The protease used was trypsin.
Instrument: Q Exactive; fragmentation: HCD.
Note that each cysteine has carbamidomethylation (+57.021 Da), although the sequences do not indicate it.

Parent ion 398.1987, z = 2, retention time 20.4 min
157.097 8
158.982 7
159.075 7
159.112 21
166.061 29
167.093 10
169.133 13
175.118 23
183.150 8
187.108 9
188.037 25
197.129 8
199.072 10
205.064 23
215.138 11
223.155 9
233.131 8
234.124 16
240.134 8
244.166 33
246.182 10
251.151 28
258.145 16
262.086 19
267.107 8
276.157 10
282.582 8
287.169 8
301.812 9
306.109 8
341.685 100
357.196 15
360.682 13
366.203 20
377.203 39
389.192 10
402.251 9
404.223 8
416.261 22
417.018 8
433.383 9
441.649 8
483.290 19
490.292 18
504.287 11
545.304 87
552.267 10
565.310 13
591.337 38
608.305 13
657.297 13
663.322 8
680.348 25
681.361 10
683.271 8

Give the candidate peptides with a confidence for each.
GM[Oxidation]TITEK
Est. probability: 98%

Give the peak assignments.
205.064  b2
258.145  y2-H2O
276.157  y2
287.169  y5-H2O^2+
306.109  b3
360.682  y6-H2O^2+
366.203  prec-CH4SO^2+
377.203  y3
389.192  prec-H2O^2+
490.292  y4
591.337  y5

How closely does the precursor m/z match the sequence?
The m/z should be 398.1995 in theory, so the error is -2.0 ppm.

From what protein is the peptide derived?
3-isopropylmalate dehydratase large subunit (leuC, O67078), residues 2 to 8.

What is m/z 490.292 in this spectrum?
Assignment for m/z 490.292: y4, i.e. the last 4 residues (ITEK), charge 1+.